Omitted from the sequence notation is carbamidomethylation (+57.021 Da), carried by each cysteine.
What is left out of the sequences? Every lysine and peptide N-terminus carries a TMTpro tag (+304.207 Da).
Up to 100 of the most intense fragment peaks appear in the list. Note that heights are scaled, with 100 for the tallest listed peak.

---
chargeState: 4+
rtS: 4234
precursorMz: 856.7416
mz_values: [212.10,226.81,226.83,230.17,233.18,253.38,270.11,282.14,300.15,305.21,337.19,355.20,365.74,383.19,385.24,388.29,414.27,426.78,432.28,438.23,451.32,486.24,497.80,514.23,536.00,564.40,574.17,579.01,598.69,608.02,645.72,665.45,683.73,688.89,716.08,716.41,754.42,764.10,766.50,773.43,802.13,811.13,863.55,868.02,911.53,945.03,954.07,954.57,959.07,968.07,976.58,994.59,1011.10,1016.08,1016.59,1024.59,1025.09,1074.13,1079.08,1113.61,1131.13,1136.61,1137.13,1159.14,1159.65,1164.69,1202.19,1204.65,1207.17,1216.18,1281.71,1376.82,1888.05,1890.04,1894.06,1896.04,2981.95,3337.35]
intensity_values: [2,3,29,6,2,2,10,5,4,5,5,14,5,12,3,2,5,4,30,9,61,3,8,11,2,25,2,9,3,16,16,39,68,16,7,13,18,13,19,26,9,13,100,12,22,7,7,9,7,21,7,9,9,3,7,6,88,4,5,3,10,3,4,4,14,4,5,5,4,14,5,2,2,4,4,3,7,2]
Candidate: KDKYGTESLNPNGLMPTTLK, probability 0.90
Share of listed intensity explained: 63%
Taxon: Bdellovibrio bacteriovorus
Observed mass: 3422.937 Da
Peak assignments: 212.10: NP internal, 282.14: PTT-H2O internal, 300.15: PTT internal, 305.21: tag ion, 426.78: b_2++, 432.28: y_5++, 451.32: y_1, 497.80: y_6++, 536.00: b_6+++, 564.40: y_2, 579.01: b_7+++, 608.02: b_8+++, 645.72: b_9+++, 665.45: y_3, 683.73: b_10+++, 716.08: b_11+++, 716.41: b_11+++ isotope, 766.50: y_4, 863.55: y_5, 868.02: b_7++, 911.53: b_8++, 959.07: b_9-H2O++, 968.07: b_9++, 976.58: y_6-H2O, 994.59: y_6, 1016.08: b_10-H2O++, 1016.59: b_10-NH3++, 1025.09: b_10++, 1164.69: y_8, 1207.17: b_14-NH3++

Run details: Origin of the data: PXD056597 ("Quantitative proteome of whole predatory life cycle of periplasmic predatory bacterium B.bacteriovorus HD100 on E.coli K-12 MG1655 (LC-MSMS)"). Sample species: Bdellovibrio bacteriovorus HD100. Sample details: strain: HD100 and K-12 MG1655; material: cell pellet; genotype: wild type; medium: Ca/HEPES buffer. The proteins underwent trypsin digestion. Instrument | Orbitrap Fusion Lumos.